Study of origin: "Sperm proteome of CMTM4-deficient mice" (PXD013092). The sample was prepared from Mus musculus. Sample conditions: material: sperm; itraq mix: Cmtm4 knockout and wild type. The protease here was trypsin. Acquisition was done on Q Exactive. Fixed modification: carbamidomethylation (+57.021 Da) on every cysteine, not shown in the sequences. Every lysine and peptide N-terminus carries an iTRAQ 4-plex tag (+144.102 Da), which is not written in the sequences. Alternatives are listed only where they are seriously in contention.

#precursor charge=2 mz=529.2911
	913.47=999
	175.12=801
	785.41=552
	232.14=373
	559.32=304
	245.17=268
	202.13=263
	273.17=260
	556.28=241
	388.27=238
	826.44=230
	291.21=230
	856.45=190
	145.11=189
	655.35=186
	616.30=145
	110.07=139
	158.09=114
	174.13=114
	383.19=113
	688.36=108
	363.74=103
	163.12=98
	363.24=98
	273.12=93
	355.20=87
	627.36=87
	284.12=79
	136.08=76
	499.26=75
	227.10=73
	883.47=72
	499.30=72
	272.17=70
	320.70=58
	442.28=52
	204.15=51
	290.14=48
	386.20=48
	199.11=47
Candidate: GAPEGVIDR
P(correct): 99%
PTMs: only the fixed ones
Chemical formula: C42[13C]3H76N13[15N]O15
Calculated monoisotopic mass: 1056.5686 Da
Mass error: -0.9 ppm
Matched intensity: 58%
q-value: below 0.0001
Order not shown by the fragments: none
Annotation: 175.12: y1; 785.41: y7; 559.32: y5; 245.17: a2; 202.13: b1; 273.17: b2; 556.28: b5; 856.45: y8; 145.11: intact tag; 655.35: b6; 158.09: y1-NH3; 174.13: a1; 383.19: internal PEGV; 688.36: y6; 273.12: y2-NH3; 627.36: a6; 284.12: internal PEG; 499.26: b4; 227.10: internal PE; 883.47: b8; 290.14: y2; 386.20: y3-NH3; 199.11: internal PE-CO